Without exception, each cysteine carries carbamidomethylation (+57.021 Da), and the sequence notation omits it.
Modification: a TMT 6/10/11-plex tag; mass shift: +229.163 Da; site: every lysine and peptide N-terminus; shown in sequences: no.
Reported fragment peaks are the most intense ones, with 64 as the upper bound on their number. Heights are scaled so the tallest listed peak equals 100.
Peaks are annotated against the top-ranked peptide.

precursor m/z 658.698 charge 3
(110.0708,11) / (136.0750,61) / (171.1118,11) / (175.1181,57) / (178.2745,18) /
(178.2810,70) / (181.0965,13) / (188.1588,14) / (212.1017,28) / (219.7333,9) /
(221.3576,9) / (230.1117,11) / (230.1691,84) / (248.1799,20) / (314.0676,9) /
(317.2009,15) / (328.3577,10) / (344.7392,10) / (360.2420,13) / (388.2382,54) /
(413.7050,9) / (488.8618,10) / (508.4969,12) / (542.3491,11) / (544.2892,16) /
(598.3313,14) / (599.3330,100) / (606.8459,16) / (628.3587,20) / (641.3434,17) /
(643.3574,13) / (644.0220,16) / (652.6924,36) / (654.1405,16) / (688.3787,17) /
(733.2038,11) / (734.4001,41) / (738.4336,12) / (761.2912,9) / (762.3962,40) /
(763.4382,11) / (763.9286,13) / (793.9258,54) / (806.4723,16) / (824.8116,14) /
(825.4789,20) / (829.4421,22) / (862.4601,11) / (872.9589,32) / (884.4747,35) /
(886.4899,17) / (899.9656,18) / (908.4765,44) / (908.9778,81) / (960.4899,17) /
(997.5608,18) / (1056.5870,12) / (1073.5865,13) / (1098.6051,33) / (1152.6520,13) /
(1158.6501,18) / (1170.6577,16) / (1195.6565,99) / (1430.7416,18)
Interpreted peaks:
immonium Y 136.0750
y1 175.1181
internal PN 212.1017
cleaved tag 230.1691
b1 317.2009
a2 360.2420
b2 388.2382
y4-NH3 544.2892
y10-NH3++ 598.3313
b4 599.3330
y10++ 606.8459
y5-NH3 641.3434
p-H2O+++ 652.6924
y11++ 688.3787
a5 734.4001
b5 762.3962
b12++ 763.9286
y13++ 793.9258
y14++ 829.4421
y7-NH3 884.4747
b7 960.4899
y8-NH3 997.5608
b8 1073.5865
y9-NH3 1098.6051
y10-NH3 1195.6565
Sequence: SAPNYPTISRPLICR (99%)
Modifications: only the fixed ones
Chemical formula: C84[13C]4H145N24[15N]O24S
Calculated monoisotopic mass: 1973.0720 Da
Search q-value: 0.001
Protein match: Fibulin-5 (FBLN5, A0A8C0M0J8)
Order not fixed by the main ion series: P3-N4, P6-T7, S9-L12, I13-C14

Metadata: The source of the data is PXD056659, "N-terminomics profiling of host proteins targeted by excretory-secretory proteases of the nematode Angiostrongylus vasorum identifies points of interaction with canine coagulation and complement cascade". The study covers Canis lupus familiaris and Angiostrongylus vasorum. Recorded for this sample: material: plasma (citrate); health: healthy; tmt channels: Angiostrongylus vasorum ESP-treated and PBS control, 5 dogs each; extract: post-polymer N-terminal peptides (TAILS). The proteins were cleaved with trypsin. Acquired on Orbitrap Fusion Lumos with HCD.